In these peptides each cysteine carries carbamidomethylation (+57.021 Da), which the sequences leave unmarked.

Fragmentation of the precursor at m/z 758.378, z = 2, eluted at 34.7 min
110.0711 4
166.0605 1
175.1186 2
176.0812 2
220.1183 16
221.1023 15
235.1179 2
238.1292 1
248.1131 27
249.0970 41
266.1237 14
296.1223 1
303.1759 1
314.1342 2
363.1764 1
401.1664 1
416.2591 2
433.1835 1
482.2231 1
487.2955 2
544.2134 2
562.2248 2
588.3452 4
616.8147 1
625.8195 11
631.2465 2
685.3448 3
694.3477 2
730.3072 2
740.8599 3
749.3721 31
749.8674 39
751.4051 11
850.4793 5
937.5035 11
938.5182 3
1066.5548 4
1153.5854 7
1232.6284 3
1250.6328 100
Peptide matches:
1. QHPSESVYTALQR (near certain, 99%)
Molecular formula: C65H102N20O22
Explained intensity: 88%
Bond coverage: 12 of 12
Observed mass: 1514.741 Da
What each peak is:
1250.6328  y11
249.0970  b2-NH3
749.8674  precursor-NH3²⁺
749.3721  precursor-H2O²⁺
248.1131  b2-H2O
266.1237  b2
625.8195  y11²⁺
751.4051  y6
937.5035  y8
1153.5854  y10
850.4793  y7
1066.5548  y9
588.3452  y5
110.0711  imm(H)
685.3448  y12-H2O²⁺
1232.6284  y11-H2O
487.2955  y4
175.1186  y1
694.3477  y12²⁺
562.2248  b5-NH3
314.1342  internal PSE
416.2591  y3
235.1179  internal HP
296.1223  internal PSE-H2O
238.1292  a2
616.8147  y11-H2O²⁺
401.1664  internal PSES
363.1764  b3
303.1759  y2
433.1835  b4-NH3

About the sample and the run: Sample: Homo sapiens. Digestion: trypsin. The method of fragmentation was HCD.